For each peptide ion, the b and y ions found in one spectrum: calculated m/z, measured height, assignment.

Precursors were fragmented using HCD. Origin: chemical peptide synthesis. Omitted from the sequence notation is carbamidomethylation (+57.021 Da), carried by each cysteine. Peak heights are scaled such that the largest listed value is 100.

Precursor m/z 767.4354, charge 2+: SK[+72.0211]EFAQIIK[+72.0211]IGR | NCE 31
```
(175.119,14) (y1)
(232.140,50) (y2)
(288.155,100) (b2)
(345.224,25) (y3)
(417.198,71) (b3)
(485.806,1) (y8^2+)
(495.269,1) (b8^2+)
(545.341,39) (y4)
(559.340,1) (y9^2+)
(564.266,11) (b4)
(595.327,1) (b9^2+)
(635.304,8) (b5)
(658.425,44) (y5)
(763.362,7) (b6)
(771.509,37) (y6)
(876.446,8) (b7)
(899.567,50) (y7)
(970.604,44) (y8)
(989.530,2) (b8)
(1117.673,58) (y9)
(1189.646,2) (b9)
(1246.715,63) (y10)
```

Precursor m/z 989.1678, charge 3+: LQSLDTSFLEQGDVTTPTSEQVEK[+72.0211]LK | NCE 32
```
(147.113,10) (y1)
(242.150,100) (b2)
(260.197,5) (y2)
(329.182,19) (b3)
(442.266,71) (b4)
(460.313,17) (y3)
(557.293,15) (b5)
(589.356,3) (y4)
(615.832,49) (y10^2+)
(658.341,3) (b6)
(666.356,23) (y11^2+)
(688.424,2) (y5)
(745.373,7) (b7)
(766.414,2) (y13^2+)
(816.483,4) (y6)
(892.441,2) (b8)
(945.525,11) (y7)
(1005.525,5) (b9)
(1032.557,31) (y8)
(1133.605,22) (y9)
(1134.568,7) (b10)
(1230.658,56) (y10)
(1331.705,27) (y11)
(1362.677,2) (y24^2+)
(1432.753,29) (y12)
(1434.675,1) (b13)
(1531.821,2) (y13)
```

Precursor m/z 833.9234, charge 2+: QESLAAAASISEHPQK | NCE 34
```
(147.113,47) (y1)
(258.108,66) (b2)
(345.140,12) (b3)
(458.225,11) (b4)
(648.315,53) (b13^2+)
(1029.521,93) (b11)
(1158.564,100) (b12)
(1295.623,71) (b13)
```

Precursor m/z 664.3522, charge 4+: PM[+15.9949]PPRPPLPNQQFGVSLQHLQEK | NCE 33
```
(147.113,14) (y1)
(245.095,100) (b2)
(276.155,9) (y2)
(298.155,1) (b5^2+)
(299.171,1) (y7^3+)
(327.682,6) (y5^2+)
(328.182,3) (y8^3+)
(342.148,1) (b3)
(346.681,1) (b6^2+)
(361.205,2) (y9^3+)
(380.212,1) (y10^3+)
(391.711,1) (y6^2+)
(395.207,1) (b7^2+)
(404.214,11) (y3)
(429.235,1) (y11^3+)
(448.253,3) (y7^2+)
(451.749,20) (b8^2+)
(491.769,16) (y8^2+)
(500.276,3) (b9^2+)
(517.298,20) (y4)
(541.304,3) (y9^2+)
(557.297,10) (b10^2+)
(569.814,6) (y10^2+)
(584.972,3) (y15^3+)
(595.302,1) (b5)
(621.327,12) (b11^2+)
(643.349,6) (y11^2+)
(654.357,33) (y5)
(685.356,24) (b12^2+)
(687.369,1) (y18^3+)
(692.355,2) (b6)
(707.378,6) (y12^2+)
(758.890,6) (b13^2+)
(771.407,5) (y13^2+)
(771.754,4) (y20^3+)
(782.416,17) (y6)
(787.401,18) (b14^2+)
(789.408,12) (b7)
(793.751,1) (b21^3+)
(804.104,43) (y21^3+)
(828.429,2) (y14^2+)
(836.935,3) (b15^2+)
(853.116,1) (y22^3+)
(876.955,9) (y15^2+)
(880.451,3) (b16^2+)
(895.500,11) (y7)
(902.492,17) (b8)
(933.497,3) (y16^2+)
(982.532,49) (y8)
(999.544,1) (b9)
(1001.022,2) (b18^2+)
(1030.550,4) (y18^2+)
(1069.552,1) (b19^2+)
(1081.600,10) (y9)
(1108.600,3) (y19^2+)
(1113.587,2) (b10)
(1138.621,35) (y10)
(1157.127,8) (y20^2+)
(1241.646,2) (b11)
(1285.690,21) (y11)
(1369.704,1) (b12)
(1413.749,3) (y12)
(1516.773,1) (b13)
```

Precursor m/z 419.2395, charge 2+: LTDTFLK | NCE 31
```
(147.113,20) (y1)
(215.139,23) (b2)
(260.197,21) (y2)
(330.166,3) (b3)
(362.697,2) (y6^2+)
(407.265,15) (y3)
(431.214,2) (b4)
(508.313,27) (y4)
(578.282,6) (b5)
(623.340,81) (y5)
(691.366,1) (b6)
(724.388,100) (y6)
```

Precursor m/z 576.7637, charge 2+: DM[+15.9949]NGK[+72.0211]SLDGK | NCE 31
```
(147.113,26) (y1)
(204.134,100) (y2)
(263.070,63) (b2)
(319.161,65) (y3)
(360.200,1) (y6^2+)
(361.145,1) (b6^2+)
(377.113,9) (b3)
(388.711,1) (y7^2+)
(432.245,28) (y4)
(434.134,13) (b4)
(445.733,2) (y8^2+)
(475.200,1) (b8^2+)
(519.250,9) (y9^2+)
(519.277,80) (y5)
(634.250,10) (b5)
(719.393,21) (y6)
(721.282,3) (b6)
(776.415,52) (y7)
(834.366,1) (b7)
(890.458,96) (y8)
(949.393,1) (b8)
(1006.415,1) (b9)
```

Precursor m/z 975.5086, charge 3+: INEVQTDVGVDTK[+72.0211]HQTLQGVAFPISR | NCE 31
```
(175.119,13) (y1)
(228.134,69) (b2)
(262.151,8) (y2)
(310.182,2) (y5^2+)
(357.177,100) (b3)
(375.235,1) (y3)
(395.235,1) (y7^2+)
(456.245,18) (b4)
(472.288,61) (y4)
(584.304,4) (b5)
(619.356,13) (y5)
(658.870,1) (y12^2+)
(685.352,1) (b6)
(690.393,26) (y6)
(727.399,12) (y13^2+)
(789.462,3) (y7)
(800.378,4) (b7)
(804.897,1) (b14^2+)
(827.457,4) (y14^2+)
(846.483,33) (y8)
(868.926,1) (b15^2+)
(877.981,8) (y15^2+)
(899.447,3) (b8)
(935.495,7) (y16^2+)
(956.468,1) (b9)
(974.542,19) (y9)
(975.992,31) (b17^2+)
(985.029,6) (y17^2+)
(1013.539,38) (y18^2+)
(1063.074,23) (y19^2+)
(1068.532,1) (b19^2+)
(1087.626,12) (y10)
(1120.587,22) (y20^2+)
(1170.564,2) (b11)
(1171.111,32) (y21^2+)
(1188.674,20) (y11)
(1227.119,23) (b22^2+)
(1235.140,11) (y22^2+)
(1271.611,1) (b12)
(1284.674,16) (y23^2+)
(1316.732,16) (y12)
(1332.187,1) (b24^2+)
(1349.196,2) (y24^2+)
(1406.217,1) (y25^2+)
(1453.791,7) (y13)
(1653.907,3) (y14)
(1754.955,3) (y15)
(1869.982,4) (y16)
(1950.977,1) (b17)
```